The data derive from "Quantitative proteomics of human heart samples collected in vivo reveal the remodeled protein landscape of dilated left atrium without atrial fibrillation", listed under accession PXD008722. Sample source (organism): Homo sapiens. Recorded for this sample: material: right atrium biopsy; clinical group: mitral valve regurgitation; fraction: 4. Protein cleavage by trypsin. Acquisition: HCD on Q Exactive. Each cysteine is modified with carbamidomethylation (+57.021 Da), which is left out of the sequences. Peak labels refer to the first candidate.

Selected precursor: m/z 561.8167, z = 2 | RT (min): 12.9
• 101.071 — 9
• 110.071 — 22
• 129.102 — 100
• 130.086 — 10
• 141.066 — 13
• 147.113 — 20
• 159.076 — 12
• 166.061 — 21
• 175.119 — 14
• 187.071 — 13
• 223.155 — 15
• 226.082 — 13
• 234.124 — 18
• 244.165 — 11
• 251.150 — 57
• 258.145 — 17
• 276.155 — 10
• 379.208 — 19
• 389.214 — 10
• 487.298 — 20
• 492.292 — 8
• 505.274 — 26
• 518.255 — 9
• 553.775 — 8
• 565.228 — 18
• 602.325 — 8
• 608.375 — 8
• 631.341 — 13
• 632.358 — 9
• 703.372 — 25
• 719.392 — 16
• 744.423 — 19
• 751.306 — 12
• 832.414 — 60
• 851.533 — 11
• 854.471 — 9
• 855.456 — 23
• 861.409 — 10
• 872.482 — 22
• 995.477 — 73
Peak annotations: 147.113 = y1+, 389.214 = y3+, 518.255 = y4+, 631.341 = y5+, 744.423 = y6+, 872.482 = y7+, 505.274 = y8++, 251.150 = b2+, 379.208 = b3+, 492.292 = b4+, 129.102 = y1-H2O+, 130.086 = y1-NH3+, 258.145 = y2-NH3+, 854.471 = y7-H2O+, 855.456 = y7-NH3+, 223.155 = a2+, 101.071 = Q immonium, 110.071 = H immonium
ID: LHQLLENQK
Assignment confidence: 99%
Chemical formula: C49H83N15O15 | Calculated monoisotopic mass: 1121.6193 Da | Backbone bonds with an ion: 7 of 8 | Source protein: Uveal autoantigen with coiled-coil domains and ankyrin repeats (UACA, Q9BZF9) | Protein's organism: Homo sapiens | Observed mass: 1121.619 Da